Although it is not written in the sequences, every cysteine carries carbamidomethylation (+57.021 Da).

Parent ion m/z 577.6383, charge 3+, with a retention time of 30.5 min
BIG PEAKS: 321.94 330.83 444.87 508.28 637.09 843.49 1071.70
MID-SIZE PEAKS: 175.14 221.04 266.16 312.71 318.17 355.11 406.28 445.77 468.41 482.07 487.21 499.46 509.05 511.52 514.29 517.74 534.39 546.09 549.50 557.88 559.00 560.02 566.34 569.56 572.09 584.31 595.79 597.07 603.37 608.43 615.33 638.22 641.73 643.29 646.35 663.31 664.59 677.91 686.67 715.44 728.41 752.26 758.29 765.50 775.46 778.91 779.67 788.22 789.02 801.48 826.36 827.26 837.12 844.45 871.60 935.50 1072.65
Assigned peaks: y1 at 175.14, y4(2+) at 266.16, y5(2+) at 330.83, y6 at 775.46, y7(2+) at 444.87, y9(2+) at 559.00, y13(2+) at 752.26, y14(2+) at 788.22, b5 at 487.21, b6 at 615.33, b7 at 728.41, b8 at 843.49, b10 at 1071.70, b8-NH3 at 826.36, b14(2+) or y14-H2O(2+) at 778.91, b8+i at 844.45, b10+i at 1072.65
Likeliest peptide: RAGMAQLDLDETVRR
ID confidence: 0.99
Not ruled out: none
Modified residues: none | Calculated mass: 1729.8894 Da | Intensity explained: 45% | Cleavages seen: 10 of 14 | Protein match: ATP-dependent dethiobiotin synthetase BioD (bioD, U1FAJ0) | Position in protein: 83-97 | Organism: Cutibacterium granulosum | Precursor neutral mass: 1729.893 Da | Order not fixed by the main ion series: G3-A5, T12-R14

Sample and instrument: Sample species: Cutibacterium granulosum DSM 20700. Protein cleavage by trypsin. Tandem mass spectra were obtained on Orbitrap Fusion Lumos by means of CID fragmentation. Expect fragment mass errors of up to 0.5 m/z.